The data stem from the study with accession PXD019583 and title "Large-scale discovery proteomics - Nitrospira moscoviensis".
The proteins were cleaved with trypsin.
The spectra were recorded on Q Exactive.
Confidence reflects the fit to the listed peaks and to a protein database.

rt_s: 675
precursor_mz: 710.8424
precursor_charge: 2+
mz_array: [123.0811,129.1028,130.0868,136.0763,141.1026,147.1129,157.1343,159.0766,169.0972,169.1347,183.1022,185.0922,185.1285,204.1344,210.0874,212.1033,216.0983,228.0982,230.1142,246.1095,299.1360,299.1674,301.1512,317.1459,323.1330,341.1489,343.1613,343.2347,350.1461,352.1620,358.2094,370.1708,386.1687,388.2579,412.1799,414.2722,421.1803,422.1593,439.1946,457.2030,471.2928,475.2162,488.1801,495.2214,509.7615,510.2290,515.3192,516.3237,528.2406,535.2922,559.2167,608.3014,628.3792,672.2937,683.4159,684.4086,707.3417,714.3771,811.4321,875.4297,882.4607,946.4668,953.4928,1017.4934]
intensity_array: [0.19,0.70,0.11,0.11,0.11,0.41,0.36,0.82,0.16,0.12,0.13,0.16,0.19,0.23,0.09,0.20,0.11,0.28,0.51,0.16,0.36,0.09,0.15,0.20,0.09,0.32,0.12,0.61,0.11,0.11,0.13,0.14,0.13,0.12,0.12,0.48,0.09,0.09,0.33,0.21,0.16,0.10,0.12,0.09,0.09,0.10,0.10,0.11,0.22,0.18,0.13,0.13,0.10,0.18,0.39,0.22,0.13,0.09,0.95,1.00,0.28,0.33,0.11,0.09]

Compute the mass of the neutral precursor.
Result 1419.670 Da; calc: (m/z − 1.00728) × 2.

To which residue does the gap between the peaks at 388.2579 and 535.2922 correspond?
The spacing comes out at 147.0343. That corresponds to methionine (M) with oxidation, residue mass 147.0354.

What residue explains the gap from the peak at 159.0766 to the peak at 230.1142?
Subtraction gives 71.0376, which matches the residue mass of alanine (A) (71.0371).

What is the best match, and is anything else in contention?
TGASSAAPAGDM[+15.9949]ALGK (0.99)

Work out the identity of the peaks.
147.1129 [y1]; 204.1344 [y2]; 388.2579 [y4]; 535.2922 [y5]; 707.3417 [y7]; 875.4297 [y9]; 946.4668 [y10]; 159.0766 [b2]; 230.1142 [b3]; 317.1459 [b4]; 475.2162 [b6]; 129.1028 [y1-H2O]; 130.0868 [y1-NH3]; 471.2928 [y5-CH4SO]; 714.3771 [y8-CH4SO]; 811.4321 [y9-CH4SO]; 212.1033 [b3-H2O]; 299.1360 [b4-H2O]; 386.1687 [b5-H2O]; 457.2030 [b6-H2O]; 528.2406 [b7-H2O]; 216.0983 [internal GAS]; 228.0982 [internal ASS-H2O]; 246.1095 [internal ASS]; 341.1489 [internal PAGD]; 488.1801 [internal PAGDM[+15.9949]]; 559.2167 [internal PAGDM[+15.9949]A]

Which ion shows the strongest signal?
m/z 875.4297 corresponds to y9, i.e. the last 9 residues (PAGDMALGK), charge 1+.